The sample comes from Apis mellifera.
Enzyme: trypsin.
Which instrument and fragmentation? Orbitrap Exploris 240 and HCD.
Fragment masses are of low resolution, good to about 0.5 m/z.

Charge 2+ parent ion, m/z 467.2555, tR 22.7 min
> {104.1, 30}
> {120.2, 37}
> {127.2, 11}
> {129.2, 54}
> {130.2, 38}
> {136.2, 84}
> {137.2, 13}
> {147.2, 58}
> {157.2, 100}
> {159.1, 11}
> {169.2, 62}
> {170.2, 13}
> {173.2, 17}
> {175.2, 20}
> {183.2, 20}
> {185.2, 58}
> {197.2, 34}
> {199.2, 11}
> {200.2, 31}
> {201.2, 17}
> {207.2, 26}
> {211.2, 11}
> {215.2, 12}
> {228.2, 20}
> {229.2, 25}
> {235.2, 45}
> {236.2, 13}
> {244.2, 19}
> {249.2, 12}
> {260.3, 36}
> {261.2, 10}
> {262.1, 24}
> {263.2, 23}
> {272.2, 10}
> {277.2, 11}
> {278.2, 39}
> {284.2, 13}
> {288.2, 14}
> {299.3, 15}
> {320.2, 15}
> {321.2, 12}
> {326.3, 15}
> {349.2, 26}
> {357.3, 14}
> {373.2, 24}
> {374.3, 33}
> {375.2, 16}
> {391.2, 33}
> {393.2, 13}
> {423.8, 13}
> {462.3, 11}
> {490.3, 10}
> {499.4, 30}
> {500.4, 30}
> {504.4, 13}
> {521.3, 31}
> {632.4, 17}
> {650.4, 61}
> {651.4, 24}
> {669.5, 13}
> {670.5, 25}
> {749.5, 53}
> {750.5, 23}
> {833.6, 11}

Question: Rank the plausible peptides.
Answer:
* SPVEFNLK, firm

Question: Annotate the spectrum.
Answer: 147.2 is y1 +K; 260.3 is y2 +L; 374.3 is y3 +N; 521.3 is y4 +F; 650.4 is y5 +E; 749.5 is y6 +V; 423.8 is y7²⁺ +P; 185.2 is b2 +SP; 284.2 is b3 +V; 129.2 is y1-H2O; 357.3 is y3-NH3; 504.4 is y4-NH3; 632.4 is y5-H2O; 157.2 is a2; 120.2 is Imm-F; 651.4 is y5 13C; 750.5 is y6 13C

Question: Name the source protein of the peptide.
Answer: Alpha-1,4 glucan phosphorylase (409267, A0A7M7GQ45), residues 249 to 256.

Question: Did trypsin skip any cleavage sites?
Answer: No.

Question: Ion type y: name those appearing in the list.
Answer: y1, y2, y3, y4, y5, y6 and y7.